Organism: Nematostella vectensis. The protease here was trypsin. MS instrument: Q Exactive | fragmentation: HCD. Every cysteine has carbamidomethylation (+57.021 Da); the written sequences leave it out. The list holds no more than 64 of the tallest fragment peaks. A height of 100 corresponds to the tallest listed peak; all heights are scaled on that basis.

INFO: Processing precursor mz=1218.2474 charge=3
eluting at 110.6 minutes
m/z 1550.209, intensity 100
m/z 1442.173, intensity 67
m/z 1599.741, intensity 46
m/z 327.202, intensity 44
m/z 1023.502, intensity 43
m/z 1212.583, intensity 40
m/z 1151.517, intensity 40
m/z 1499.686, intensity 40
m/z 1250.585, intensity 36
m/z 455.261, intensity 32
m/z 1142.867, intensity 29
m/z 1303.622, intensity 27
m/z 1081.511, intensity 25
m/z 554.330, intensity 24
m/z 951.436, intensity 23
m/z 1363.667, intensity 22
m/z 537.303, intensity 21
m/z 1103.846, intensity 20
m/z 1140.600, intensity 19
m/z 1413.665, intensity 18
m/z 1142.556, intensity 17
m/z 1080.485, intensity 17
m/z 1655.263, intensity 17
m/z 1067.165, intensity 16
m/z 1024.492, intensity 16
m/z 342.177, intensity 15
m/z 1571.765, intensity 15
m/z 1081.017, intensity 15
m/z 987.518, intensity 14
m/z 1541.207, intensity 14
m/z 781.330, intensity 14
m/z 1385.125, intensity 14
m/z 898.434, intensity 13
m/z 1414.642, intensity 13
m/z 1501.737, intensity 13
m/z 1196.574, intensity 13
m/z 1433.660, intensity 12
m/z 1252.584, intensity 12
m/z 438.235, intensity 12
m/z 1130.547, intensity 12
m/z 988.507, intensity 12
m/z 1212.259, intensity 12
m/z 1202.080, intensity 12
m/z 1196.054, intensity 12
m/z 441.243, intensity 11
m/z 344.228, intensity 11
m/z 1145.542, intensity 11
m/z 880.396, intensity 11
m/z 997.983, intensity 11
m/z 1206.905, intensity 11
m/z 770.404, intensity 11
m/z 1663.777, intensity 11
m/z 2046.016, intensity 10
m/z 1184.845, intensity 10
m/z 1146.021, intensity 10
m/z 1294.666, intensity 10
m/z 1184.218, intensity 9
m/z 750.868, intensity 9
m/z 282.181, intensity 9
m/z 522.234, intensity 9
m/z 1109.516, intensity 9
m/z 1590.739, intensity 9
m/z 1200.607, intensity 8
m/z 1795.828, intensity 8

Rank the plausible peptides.
#1 LNVQVTDGGYSQMVDHLSHAHLVAEAVCVSMER, 0.99

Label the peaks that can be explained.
{"y28++": 1550.209, "y26++": 1442.173, "y29++": 1599.741, "b3": 327.202, "y18++": 1023.502, "precursor-NH3+++": 1212.583, "y10": 1151.517, "y27++": 1499.686, "y11": 1250.585, "b4": 455.261, "y23++": 1303.622, "y19++ M+1": 1081.511, "b5": 554.330, "y8": 951.436, "y12": 1363.667, "b5-NH3": 537.303, "y25++": 1413.665, "y9": 1080.485, "y30-NH3++": 1655.263, "internal NVQ": 342.177, "y14": 1571.765, "y19++": 1081.017, "y28-H2O++": 1541.207, "y6": 781.330, "y16++": 898.434, "y26-NH3++": 1433.660, "b4-NH3": 438.235, "y20++": 1130.547, "precursor-H2O+++": 1212.259, "b22++": 1202.080, "internal NVQV": 441.243, "b21++": 1145.542, "y7": 880.396, "b7": 770.404, "y30++": 1663.777, "y18": 2046.016, "y13++": 750.868, "y4": 522.234, "y30+++": 1109.516}